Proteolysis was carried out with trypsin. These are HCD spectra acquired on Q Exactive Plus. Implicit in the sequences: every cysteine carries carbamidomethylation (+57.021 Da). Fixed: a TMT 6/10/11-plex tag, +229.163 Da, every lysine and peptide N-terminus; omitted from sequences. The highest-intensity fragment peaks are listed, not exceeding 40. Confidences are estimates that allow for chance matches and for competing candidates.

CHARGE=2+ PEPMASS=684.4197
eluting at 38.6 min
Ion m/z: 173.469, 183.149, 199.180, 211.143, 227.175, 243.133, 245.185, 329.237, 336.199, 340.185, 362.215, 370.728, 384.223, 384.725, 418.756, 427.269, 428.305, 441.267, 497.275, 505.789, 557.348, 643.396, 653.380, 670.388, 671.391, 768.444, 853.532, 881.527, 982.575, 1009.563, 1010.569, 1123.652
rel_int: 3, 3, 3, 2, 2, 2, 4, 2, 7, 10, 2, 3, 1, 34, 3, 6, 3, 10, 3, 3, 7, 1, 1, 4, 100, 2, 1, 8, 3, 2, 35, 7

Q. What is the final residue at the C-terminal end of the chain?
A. Leucine or isoleucine [L/I].

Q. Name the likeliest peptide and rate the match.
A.
* VVENPLELLL (prob. 0.99)

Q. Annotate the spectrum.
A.
m/z 245.185: y2
m/z 329.237: b1
m/z 428.305: b2
m/z 557.348: b3
m/z 671.391: b4
m/z 768.444: b5
m/z 881.527: b6
m/z 1010.569: b7
m/z 1123.652: b8
m/z 227.175: y2-H2O
m/z 653.380: b4-H2O
m/z 643.396: a4
m/z 853.532: a6
m/z 982.575: a7
m/z 183.149: internal PL-CO
m/z 211.143: internal PL
m/z 243.133: internal LE
m/z 340.185: internal PLE

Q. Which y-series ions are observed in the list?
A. y2.

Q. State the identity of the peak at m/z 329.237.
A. Peak m/z 329.237 -> b1: the first residue (V), charge 1+.

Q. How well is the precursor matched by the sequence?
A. By calculation the m/z is 684.4210, which means an error of -1.9 ppm.

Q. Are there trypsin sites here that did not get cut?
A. The peptide contains none.